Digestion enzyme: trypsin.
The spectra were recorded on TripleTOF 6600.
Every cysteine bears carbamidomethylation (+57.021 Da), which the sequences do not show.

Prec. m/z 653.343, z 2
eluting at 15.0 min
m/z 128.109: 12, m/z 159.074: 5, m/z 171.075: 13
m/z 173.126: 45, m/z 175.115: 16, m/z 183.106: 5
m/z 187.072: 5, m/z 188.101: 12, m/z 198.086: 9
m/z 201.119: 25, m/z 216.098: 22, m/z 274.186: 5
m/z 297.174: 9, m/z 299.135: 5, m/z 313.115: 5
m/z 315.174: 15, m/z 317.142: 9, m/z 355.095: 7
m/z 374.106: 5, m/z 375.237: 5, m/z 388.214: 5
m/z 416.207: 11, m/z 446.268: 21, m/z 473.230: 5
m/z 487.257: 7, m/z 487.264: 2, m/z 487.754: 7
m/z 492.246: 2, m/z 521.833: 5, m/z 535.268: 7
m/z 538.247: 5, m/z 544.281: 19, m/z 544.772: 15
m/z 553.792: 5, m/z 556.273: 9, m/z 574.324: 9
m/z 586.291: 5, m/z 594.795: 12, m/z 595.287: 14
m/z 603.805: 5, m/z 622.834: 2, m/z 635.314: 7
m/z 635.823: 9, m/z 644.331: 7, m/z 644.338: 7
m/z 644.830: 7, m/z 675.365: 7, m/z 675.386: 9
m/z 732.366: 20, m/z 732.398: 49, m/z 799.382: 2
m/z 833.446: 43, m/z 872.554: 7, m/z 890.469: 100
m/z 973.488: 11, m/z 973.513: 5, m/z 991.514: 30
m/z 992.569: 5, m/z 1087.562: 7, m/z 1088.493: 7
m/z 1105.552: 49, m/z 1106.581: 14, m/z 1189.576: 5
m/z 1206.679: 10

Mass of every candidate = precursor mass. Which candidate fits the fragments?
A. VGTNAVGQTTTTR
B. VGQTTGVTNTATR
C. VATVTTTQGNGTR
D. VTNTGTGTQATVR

Option D.

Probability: 0.99
Identified fragments:
y1 +R	175.115
y2 +V	274.186
y3 +T	375.237
y4 +A	446.268
y5 +Q	574.324
y6 +T	675.386
y7 +G	732.398
y8 +T	833.446
y9 +G	890.469
y10 +T	991.514
y11 +N	1105.552
y12++ +T	603.805
b2 +VT	201.119
b3 +N	315.174
b4 +T	416.207
b5 +G	473.230
b8 +TGT	732.366
y10-H2O	973.513
y10-H2O++	487.257
y10-NH3++	487.754
y11-H2O	1087.562
y11-NH3	1088.493
y11-H2O++	544.281
y11-NH3++	544.772
y12-NH3	1189.576
y12-H2O++	594.795
y12-NH3++	595.287
b2-H2O	183.106
b6-H2O	556.273
a2	173.126
a4	388.214
precursor-H2O++	644.338
precursor-NH3++	644.830
int. TG	159.074
int. TN-CO	188.101
int. TN-H2O	198.086
int. TN	216.098
int. TNT-H2O	299.135
int. TNT	317.142